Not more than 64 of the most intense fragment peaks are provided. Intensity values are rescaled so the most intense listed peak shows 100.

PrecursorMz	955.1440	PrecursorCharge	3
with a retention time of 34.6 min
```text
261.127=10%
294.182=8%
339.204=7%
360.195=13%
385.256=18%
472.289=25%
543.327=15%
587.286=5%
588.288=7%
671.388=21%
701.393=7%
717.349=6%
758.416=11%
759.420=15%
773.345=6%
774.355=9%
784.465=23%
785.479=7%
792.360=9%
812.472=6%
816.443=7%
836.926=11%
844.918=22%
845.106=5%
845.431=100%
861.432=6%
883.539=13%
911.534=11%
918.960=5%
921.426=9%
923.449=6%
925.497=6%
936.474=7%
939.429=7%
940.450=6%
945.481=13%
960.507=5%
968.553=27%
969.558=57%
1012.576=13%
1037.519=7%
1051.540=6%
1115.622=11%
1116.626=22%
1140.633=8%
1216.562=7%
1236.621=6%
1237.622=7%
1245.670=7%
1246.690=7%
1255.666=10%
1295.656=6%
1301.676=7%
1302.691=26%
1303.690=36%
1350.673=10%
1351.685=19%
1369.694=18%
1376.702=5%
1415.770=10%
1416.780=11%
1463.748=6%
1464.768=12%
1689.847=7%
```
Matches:
  M[Oxidation]LVEDLGSTNGTFLNDQEVLQASPLR (firm, 99%)
Formula: C122H199N33O44S; Theoretical neutral mass: 2862.4069 Da; Mass error: +1.1 ppm; Matched intensity: 29%; Bond coverage: 14 of 25; Taxon: Myxococcus xanthus
Fragment ions: b2 (261.13); b3 (360.20); y3 (385.26); y4 (472.29); y5 (543.33); y6 (671.39); b6 (717.35); b7 (774.36); y7 (784.47); y8 (883.54); y9 (1012.58); y10 (1140.63); b12-H2O (1216.56); y11 (1255.67); y12-H2O (1351.69); y12 (1369.69); y13-H2O (1464.77)

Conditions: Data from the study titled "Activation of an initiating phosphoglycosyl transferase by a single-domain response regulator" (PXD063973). The sample was obtained from Myxococcus xanthus DK 1622. Recorded for this sample: strain: DK1622 background; material: cells. The digesting enzyme was trypsin. MS instrument: Orbitrap Exploris 480 | fragmentation: HCD.